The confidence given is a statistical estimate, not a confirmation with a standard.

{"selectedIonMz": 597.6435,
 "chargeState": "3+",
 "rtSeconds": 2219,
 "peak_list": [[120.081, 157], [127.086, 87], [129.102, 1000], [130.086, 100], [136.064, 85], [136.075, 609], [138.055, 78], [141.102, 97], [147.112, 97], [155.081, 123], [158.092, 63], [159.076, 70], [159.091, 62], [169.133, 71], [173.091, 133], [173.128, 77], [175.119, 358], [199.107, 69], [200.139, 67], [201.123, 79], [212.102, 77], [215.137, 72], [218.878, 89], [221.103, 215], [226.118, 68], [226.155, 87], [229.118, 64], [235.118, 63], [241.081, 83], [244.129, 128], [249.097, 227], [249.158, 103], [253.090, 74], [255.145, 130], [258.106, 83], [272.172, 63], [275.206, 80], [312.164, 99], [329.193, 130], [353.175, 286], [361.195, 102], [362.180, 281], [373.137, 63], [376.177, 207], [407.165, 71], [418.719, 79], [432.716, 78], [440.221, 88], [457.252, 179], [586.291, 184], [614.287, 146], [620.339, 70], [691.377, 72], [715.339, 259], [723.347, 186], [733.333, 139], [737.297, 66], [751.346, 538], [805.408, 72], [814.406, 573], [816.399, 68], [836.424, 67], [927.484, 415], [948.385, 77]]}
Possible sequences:
* EAERQHIIVEEQGPR 99%
Calculated monoisotopic mass: 1789.9071 Da; Precursor error: +0.9 ppm; Share of listed intensity explained: 44%; Bonds covered: 10 of 14; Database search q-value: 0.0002; Neutral mass: 1789.909 Da; Residues whose order the peaks leave open: E1-Q5
Peak identities: 127.086 [int GP-CO] | 155.081 [int GP] | 158.092 [y1-NH3] | 173.091 [a2] | 175.119 [y1] | 201.123 [int VE-CO] | 229.118 [int VE] | 255.145 [y2-NH3] | 272.172 [y2] | 312.164 [y3-NH3] | 329.193 [y3] | 376.177 [b6^2] | 432.716 [b7^2] | 440.221 [y4-NH3] | 457.252 [y4] | 586.291 [y5] | 614.287 [b5] | 715.339 [y6] | 723.347 [b12-NH3^2] | 733.333 [b6-H2O] | 751.346 [b6] | 814.406 [y7] | 927.484 [y8]

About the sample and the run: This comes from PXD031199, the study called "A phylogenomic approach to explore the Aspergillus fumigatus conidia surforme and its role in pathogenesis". Sample details: material: conidial surface peptides (trypsin shaving); medium: potato dextrose agar. Digested with trypsin. Note that the instrument was Q Exactive HF.